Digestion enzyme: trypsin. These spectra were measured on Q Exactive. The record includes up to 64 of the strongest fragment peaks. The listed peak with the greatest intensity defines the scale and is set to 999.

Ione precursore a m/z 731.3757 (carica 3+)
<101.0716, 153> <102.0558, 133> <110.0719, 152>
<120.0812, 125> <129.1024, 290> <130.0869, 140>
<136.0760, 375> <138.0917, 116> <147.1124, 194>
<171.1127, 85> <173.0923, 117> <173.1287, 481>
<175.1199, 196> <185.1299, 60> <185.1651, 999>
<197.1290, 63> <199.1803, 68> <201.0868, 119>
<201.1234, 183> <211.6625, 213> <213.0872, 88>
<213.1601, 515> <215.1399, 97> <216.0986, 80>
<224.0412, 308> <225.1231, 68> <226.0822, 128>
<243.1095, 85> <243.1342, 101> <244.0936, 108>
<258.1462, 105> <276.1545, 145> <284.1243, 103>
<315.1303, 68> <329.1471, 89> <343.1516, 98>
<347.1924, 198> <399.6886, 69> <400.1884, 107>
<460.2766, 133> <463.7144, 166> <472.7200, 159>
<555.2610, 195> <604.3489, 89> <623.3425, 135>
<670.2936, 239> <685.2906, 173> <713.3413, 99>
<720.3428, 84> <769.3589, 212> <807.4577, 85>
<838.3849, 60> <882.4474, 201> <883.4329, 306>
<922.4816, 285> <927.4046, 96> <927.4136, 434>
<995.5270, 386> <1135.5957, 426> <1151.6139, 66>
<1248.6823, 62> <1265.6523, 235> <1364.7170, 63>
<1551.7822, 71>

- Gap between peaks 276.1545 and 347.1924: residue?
  Taking the difference yields 71.0379, in agreement with alanine (A), residue mass 71.0371.

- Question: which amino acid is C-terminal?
  K, lysine.

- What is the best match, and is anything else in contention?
  QNQHGHLEIGGVDALYLAEK
Chance of being right: 99%

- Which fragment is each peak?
    147.1124 y1
  276.1545 y2
  347.1924 y3
  460.2766 y4
  623.3425 y5
  807.4577 y7
  922.4816 y8
  1135.5957 y11
  1248.6823 y12
  243.1095 b2
  472.7200 b8²⁺
  129.1024 y1-H2O
  130.0869 y1-NH3
  258.1462 y2-H2O
  226.0822 b2-NH3
  399.6886 b7-NH3²⁺
  927.4046 b8-NH3
  463.7144 b8-H2O²⁺
  720.3428 b14-NH3²⁺
  1551.7822 b15-H2O
  101.0716 a1
  329.1471 int(GGVD)
  102.0558 immonium E
  110.0719 immonium H
  136.0760 immonium Y

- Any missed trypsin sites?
  Count: 0.